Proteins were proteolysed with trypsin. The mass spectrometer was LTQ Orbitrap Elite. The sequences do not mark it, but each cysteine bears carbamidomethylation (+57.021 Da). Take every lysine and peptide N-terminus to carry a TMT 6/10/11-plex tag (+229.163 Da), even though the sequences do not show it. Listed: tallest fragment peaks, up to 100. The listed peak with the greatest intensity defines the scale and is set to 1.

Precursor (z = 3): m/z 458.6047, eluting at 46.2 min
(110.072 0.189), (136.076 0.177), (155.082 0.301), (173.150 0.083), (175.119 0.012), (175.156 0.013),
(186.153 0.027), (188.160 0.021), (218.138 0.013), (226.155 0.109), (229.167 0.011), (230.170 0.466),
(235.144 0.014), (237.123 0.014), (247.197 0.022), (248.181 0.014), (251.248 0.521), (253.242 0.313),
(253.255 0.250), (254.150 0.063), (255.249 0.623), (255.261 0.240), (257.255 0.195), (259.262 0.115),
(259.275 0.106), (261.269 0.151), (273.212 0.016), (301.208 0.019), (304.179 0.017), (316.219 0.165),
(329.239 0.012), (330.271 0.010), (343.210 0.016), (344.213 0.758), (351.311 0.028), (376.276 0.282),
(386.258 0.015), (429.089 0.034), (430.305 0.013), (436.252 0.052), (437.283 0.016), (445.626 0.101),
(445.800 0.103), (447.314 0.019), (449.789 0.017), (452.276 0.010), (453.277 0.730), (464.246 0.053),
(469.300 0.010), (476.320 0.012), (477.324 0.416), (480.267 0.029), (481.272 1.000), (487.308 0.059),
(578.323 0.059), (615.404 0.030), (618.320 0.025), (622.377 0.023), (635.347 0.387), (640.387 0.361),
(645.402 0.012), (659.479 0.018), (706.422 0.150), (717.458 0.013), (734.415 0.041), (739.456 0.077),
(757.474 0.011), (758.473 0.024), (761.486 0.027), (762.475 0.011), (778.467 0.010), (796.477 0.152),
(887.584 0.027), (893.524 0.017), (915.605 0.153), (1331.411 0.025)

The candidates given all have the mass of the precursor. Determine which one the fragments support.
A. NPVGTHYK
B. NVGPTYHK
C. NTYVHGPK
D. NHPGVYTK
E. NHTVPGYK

D (NHPGVYTK).

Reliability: very high, 99%
Peak identities:
110.072 imm(H)
136.076 imm(Y)
155.082 int PG
230.170 tag ion
254.150 int PGV
316.219 a1
344.213 b1
376.276 y1
453.277 a2
464.246 b2-NH3
477.324 y2
481.272 b2
578.323 b3
618.320 b4-NH3
622.377 y3-H2O
635.347 b4
640.387 y3
706.422 a5
734.415 b5
739.456 y4
778.467 y5-H2O
796.477 y5
893.524 y6